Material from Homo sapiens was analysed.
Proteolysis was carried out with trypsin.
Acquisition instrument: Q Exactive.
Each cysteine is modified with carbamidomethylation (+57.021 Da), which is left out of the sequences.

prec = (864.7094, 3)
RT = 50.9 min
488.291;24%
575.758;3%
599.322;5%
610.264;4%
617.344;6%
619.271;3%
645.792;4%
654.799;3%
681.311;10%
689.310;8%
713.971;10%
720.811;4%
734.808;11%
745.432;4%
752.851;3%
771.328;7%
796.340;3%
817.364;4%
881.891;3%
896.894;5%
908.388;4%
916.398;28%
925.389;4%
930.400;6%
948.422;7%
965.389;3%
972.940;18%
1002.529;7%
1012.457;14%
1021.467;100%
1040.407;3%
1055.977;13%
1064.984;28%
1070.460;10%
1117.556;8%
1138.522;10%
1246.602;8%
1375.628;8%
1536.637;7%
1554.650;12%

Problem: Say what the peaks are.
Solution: 488.291 = y4; 599.322 = y5-H2O; 617.344 = y5; 745.432 = y6; 752.851 = y12^2; 817.364 = y13^2; 881.891 = y14^2; 916.398 = y15-H3PO4^2; 965.389 = y15^2; 972.940 = y16-H3PO4^2; 1002.529 = y8; 1021.467 = y17-H3PO4^2; 1064.984 = y18-H3PO4^2; 1070.460 = y17^2; 1117.556 = y9; 1138.522 = y19-H3PO4^2; 1246.602 = y10; 1375.628 = y11

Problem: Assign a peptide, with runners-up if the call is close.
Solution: FAFSPLS[Phospho]EEEEEDEQKEPMLK
Confidence in the match: 0.99